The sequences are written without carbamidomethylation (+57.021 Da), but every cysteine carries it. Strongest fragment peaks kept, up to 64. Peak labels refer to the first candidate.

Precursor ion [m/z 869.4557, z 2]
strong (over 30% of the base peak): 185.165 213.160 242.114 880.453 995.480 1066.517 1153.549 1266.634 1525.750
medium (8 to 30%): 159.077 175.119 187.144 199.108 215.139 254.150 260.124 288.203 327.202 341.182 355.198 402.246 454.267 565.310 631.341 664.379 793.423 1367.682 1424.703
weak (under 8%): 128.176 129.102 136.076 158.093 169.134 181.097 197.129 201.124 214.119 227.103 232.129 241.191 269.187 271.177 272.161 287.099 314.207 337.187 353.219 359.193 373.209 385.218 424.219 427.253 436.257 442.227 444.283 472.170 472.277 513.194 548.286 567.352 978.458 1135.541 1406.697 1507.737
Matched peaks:
- 136.076: Imm-Y
- 158.093: y1-17
- 159.077: int. TG
- 175.119: y1
- 185.165: a2
- 187.144: int. IT-28
- 197.129: int. IT-18
- 201.124: int. LS
- 213.160: b2
- 215.139: int. IT
- 242.114: int. TGT-18
- 254.150: int. ITG-18
- 260.124: int. TGT
- 271.177: y2-17
- 272.161: int. ITG
- 288.203: y2
- 314.207: b3
- 353.219: b4-18
- 359.193: int. GTLS
- 373.209: int. ITGT
- 385.218: y3-17
- 402.246: y3
- 444.283: a5
- 454.267: b5-18
- 472.277: b5
- 548.286: y4-17
- 565.310: y4
- 567.352: b6-18
- 664.379: y5
- 793.423: y6
- 880.453: y7
- 978.458: y8-17
- 995.480: y8
- 1066.517: y9
- 1135.541: y10-18
- 1153.549: y10
- 1266.634: y11
- 1367.682: y12
- 1406.697: y13-18
- 1424.703: y13
- 1507.737: y14-18
- 1525.750: y14
Sequences that fit:
1. VITGTLSADSEVYNLR [0.99]
Theoretical neutral mass: 1736.8945 Da
Share of listed intensity explained: 84%
Bond coverage: 14 of 15
Protein: Elongation factor G (TDE_0947, Q73P52)
Position in protein: 322-337
Organism: Treponema denticola

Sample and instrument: Sampled organism(s): Treponema denticola ATCC 35405. Sample details: strain: ATCC 35405. The digest was prepared with trypsin. Which instrument and fragmentation? Q Exactive and HCD.